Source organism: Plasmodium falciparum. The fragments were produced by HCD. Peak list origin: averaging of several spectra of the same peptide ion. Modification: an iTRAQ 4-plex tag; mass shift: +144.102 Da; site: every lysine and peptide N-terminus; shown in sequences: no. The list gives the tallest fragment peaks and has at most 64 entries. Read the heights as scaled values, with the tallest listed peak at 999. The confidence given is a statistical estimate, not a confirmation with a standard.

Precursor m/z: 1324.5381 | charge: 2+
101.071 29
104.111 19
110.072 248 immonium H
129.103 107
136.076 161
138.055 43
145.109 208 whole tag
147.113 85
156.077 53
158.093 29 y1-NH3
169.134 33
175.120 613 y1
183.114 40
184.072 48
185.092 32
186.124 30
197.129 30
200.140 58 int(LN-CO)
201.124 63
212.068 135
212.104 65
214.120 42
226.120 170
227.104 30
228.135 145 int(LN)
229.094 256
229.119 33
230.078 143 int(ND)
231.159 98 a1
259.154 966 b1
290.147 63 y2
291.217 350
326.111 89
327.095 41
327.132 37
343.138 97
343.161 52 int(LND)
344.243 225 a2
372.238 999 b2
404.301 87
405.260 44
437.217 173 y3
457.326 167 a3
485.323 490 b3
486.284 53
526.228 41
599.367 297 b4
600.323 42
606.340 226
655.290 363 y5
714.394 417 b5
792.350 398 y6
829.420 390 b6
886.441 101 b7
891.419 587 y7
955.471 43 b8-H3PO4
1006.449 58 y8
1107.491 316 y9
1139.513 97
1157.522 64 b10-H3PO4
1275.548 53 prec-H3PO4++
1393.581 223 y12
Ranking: {"NILNDDGS[+79.9663]SDGNDTDVHSMFDR": "weak", "NILNDDGSS[+79.9663]DGNDTDVHSMFDR": "weak"}